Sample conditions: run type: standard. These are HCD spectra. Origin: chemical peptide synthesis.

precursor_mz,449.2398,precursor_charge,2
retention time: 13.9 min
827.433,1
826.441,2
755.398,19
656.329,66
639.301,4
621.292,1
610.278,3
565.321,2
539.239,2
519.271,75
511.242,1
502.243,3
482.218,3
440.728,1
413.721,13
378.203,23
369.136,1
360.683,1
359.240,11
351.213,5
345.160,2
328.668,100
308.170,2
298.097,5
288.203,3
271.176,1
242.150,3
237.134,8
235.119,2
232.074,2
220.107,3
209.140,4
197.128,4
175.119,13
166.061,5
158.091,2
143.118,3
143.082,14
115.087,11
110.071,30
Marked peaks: y1 at 175.119, y2 at 288.203, y3 at 359.240, y4 at 519.271, y5 at 656.329, y5²⁺ at 328.668, y6 at 755.398, y6²⁺ at 378.203, y7 at 826.441, y7²⁺ at 413.721, b2 at 143.082, b3 at 242.150, b5 at 539.239, b6 at 610.278, y1-NH3 at 158.091, y2-NH3 at 271.176, y4-NH3 at 502.243, y5-NH3 at 639.301, a2 at 115.087, a5 at 511.242, parent-NH3²⁺ at 440.728, int. VH-CO at 209.140, int. C[+57.0215]A at 232.074, int. VH at 237.134, int. HC[+57.0215] at 298.097, int. AVH at 308.170, int. C[+57.0215]AL at 345.160, int. HC[+57.0215]A at 369.136, int. HC[+57.0215]AL at 482.218, immonium H at 110.071
Peptide call: AAVHC[+57.0215]ALR
Posterior probability: 99%
Lower-ranked matches: none in contention
Mods: carbamidomethylation on C5
Elemental formula: C37H64N14O10S
Share of listed intensity explained: 94%
Bond coverage: 7 of 7
Precursor neutral mass: 896.465 Da
Order not shown by the fragments: none